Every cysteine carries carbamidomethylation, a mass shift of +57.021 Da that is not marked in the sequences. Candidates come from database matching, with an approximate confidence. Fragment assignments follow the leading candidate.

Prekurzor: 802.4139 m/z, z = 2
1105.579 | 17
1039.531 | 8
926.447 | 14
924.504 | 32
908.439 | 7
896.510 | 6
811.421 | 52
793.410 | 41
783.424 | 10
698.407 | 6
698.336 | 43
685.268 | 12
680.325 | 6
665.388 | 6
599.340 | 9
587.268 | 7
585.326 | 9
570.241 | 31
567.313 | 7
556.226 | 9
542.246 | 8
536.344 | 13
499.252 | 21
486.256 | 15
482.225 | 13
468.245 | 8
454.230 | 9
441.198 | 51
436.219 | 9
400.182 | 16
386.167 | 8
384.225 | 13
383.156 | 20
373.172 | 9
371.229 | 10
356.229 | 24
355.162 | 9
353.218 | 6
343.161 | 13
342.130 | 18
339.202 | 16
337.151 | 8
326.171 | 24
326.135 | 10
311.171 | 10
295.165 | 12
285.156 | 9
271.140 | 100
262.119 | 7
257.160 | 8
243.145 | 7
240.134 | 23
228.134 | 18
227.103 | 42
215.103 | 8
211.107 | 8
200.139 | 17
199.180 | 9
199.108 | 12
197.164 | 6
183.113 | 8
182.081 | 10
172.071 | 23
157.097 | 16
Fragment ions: 182.081 y1 +Y; 295.165 y2 +L; 536.344 y4 +KL; 665.388 y5 +E; 1105.579 y9; 157.097 b2 +VG; 271.140 b3 +N; 384.225 b4 +L; 499.252 b5 +D; 482.225 b5-NH3; 243.145 a3; 356.229 a4; 793.410 precursor-H2O++; 285.156 GNL internal; 326.171 LDP internal; 342.130 DPE internal; 343.161 NLD internal; 353.218 EKL-H2O internal; 355.162 DEK-H2O internal; 371.229 EKL internal; 373.172 DEK internal; 400.182 GNLD internal; 441.198 DPEV internal; 486.256 DEKL internal; 570.241 PEVDE internal; 698.336 PEVDEK internal
First choice: VGNLDPEVDEKLLY, probability 0.99
Elemental formula: C72H114N16O25 | Calculated mass: 1602.8141 Da | Matched intensity: 53% | Backbone bonds with an ion: 8 of 13 | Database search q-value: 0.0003 | Observed mass: 1602.813 Da | Order not fixed by the main ion series: V1-G2, P6-D9, K11-L12

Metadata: Sample from Caenorhabditis elegans. Sample conditions: strain: syp-4::ha(ie29); gfp::cosa-1(meIs8); genotype: HA-tagged SYP-4, GFP-tagged COSA-1; material: meiotic nuclei from germline; time: young adult (48 hours after L1); medium: peptone-enriched nematode growth medium with E. coli OP50; treatment: bait: anti-HA antibody (SYP-4::HA); extract: anti-HA immunoprecipitation, in-gel digestion. Digest: chymotrypsin.